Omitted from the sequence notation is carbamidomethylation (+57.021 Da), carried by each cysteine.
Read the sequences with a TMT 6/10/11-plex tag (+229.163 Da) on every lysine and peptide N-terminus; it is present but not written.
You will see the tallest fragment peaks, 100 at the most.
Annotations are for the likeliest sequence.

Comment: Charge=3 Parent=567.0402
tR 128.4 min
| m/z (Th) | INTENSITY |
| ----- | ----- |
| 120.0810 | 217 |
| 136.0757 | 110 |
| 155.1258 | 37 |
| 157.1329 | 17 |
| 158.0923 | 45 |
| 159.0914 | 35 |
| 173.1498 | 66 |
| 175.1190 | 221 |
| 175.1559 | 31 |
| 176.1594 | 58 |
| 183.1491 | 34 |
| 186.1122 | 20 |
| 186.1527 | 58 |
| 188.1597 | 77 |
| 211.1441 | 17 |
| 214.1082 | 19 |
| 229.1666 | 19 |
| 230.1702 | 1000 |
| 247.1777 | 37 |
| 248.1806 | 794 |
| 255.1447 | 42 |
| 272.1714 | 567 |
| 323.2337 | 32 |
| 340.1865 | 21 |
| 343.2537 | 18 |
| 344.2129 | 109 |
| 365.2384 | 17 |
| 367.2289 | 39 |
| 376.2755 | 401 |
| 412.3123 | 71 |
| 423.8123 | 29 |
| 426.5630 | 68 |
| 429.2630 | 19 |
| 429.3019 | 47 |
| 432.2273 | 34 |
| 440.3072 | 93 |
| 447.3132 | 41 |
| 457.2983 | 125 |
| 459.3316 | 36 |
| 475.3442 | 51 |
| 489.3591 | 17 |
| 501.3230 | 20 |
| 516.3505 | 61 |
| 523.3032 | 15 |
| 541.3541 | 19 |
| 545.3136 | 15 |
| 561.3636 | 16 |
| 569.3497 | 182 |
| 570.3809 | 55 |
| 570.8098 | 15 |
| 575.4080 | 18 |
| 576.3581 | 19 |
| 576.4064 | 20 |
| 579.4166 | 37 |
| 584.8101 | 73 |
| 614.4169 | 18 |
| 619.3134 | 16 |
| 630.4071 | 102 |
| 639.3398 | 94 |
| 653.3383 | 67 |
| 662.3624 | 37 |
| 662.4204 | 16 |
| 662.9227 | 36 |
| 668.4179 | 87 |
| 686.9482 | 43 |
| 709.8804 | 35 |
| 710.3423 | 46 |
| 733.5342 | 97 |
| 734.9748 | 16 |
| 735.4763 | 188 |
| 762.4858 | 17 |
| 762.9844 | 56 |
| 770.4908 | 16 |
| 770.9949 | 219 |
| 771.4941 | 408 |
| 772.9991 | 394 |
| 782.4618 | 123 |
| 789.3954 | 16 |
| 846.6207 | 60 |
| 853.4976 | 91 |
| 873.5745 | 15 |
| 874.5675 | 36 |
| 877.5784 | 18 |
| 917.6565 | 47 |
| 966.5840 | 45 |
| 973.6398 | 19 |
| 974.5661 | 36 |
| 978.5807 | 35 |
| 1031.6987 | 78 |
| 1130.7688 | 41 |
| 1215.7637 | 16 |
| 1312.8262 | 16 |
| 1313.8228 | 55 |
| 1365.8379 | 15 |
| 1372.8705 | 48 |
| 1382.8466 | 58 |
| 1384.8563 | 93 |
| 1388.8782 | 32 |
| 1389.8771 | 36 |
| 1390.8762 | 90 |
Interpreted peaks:
230.1702  whole tag
376.2755  y1
569.3497  b3
782.4618  b5
630.4071  y7 2+
733.5342  y2
440.3072  b2
853.4976  b6
668.4179  b4
1031.6987  y5
412.3123  a2
516.3505  y5 2+
846.6207  y3
917.6565  y4
966.5840  b7
686.9482  y8 2+
1130.7688  y6
459.3316  y4 2+
423.8123  y3 2+
541.3541  a3
561.3636  precursor-NH3 3+
662.4204  b8 2+
Top candidate: PLEVNAIKK [99%]
Elemental formula: C70[13C]12H142N15[15N]3O19; Monoisotopic mass: 1698.1012 Da; Explained intensity: 32%; Bond coverage: 8 of 8; From protein: U4/U6.U5 tri-snRNP-associated protein 1 (SART1, O43290); Species: Homo sapiens; Measured neutral mass: 1698.099 Da; Stretches of unproven order: none

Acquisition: Species sampled: Homo sapiens. Sample conditions: material: lung tissue; clinical group: never-smoker lung adenocarcinoma without EGFR or ALK alteration; extract: tryptic peptides, high-pH reversed-phase fraction, global proteome; fraction: 20. Digestion was done with trypsin. The instrument was Q Exactive, and the fragmentation method was HCD.